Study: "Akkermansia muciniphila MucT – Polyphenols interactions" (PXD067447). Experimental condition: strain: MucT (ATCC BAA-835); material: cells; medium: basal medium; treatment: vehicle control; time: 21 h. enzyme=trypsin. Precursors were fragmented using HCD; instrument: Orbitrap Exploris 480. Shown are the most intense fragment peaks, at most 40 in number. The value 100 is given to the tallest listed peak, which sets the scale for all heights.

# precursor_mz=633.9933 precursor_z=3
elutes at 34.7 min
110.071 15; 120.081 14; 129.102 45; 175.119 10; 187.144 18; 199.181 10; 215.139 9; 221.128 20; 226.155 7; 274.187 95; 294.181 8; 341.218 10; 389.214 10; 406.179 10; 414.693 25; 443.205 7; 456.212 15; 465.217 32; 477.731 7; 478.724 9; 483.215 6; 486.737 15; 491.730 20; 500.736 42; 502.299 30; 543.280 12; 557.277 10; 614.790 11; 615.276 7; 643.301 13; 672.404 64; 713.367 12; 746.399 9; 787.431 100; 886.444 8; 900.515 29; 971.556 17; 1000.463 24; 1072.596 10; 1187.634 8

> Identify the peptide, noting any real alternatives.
{"KWNFHDTAIDGILDVR": "90%"}

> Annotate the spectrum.
110.071 (Imm-H), 120.081 (Imm-F), 175.119 (y1), 274.187 (y2), 389.214 (y3), 406.179 (b6-NH3++), 414.693 (b6++), 456.212 (b7-H2O++), 465.217 (b7++), 491.730 (b8-H2O++), 500.736 (b8++), 502.299 (y4), 557.277 (b9++), 614.790 (b10++), 643.301 (b11++), 672.404 (y6), 787.431 (y7), 886.444 (y15++), 900.515 (y8), 971.556 (y9), 1000.463 (b8), 1072.596 (y10), 1187.634 (y11)